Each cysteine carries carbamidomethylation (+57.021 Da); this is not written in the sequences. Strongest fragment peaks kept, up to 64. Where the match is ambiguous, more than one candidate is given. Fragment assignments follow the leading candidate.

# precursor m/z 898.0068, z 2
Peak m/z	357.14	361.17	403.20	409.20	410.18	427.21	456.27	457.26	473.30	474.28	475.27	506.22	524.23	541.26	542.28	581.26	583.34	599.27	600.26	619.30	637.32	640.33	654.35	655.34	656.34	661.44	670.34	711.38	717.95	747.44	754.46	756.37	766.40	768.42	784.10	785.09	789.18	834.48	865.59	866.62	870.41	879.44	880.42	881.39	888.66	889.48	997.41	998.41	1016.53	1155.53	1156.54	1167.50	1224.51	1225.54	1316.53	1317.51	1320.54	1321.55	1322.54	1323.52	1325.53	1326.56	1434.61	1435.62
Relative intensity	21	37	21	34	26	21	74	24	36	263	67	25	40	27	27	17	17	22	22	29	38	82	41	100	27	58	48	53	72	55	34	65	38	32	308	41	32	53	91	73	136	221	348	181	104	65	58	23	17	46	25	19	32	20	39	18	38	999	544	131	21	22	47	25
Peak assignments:
1321.55,y12
1322.54,y12 isotope
784.10,y14^2+
474.28,b4
888.66,parent-H2O^2+
640.33,y5
456.27,b4-H2O
717.95,y13^2+
475.27,b4 isotope
661.44,y12^2+
997.41,y8
1434.61,y13
1155.53,b11
361.17,b3
1435.62,y13 isotope
1156.54,b11 isotope
998.41,y8 isotope
Plausible peptides:
#1 VEK(+4)IPGGIIEDSCVLR(+6), almost certain
Mods: a SILAC label on K3 and a heavy SILAC label on R16 | Molecular formula: C71[13C]6H129[2H]4N21O25S | Calculated monoisotopic mass: 1793.9955 Da | Mass error: +2.0 ppm | Cleavages seen: 5 of 15 | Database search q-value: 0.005 | Measured neutral mass: 1793.999 Da | Order not fixed by the main ion series: V1-E2, P5-I8, I9-D11, S12-R16

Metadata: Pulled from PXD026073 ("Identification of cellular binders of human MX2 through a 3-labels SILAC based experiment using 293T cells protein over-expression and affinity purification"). Species: Homo sapiens. Digestion protease: trypsin. What were the spectra measured on? LTQ Orbitrap Velos. The fragment scans are low resolution (about ±0.5 m/z).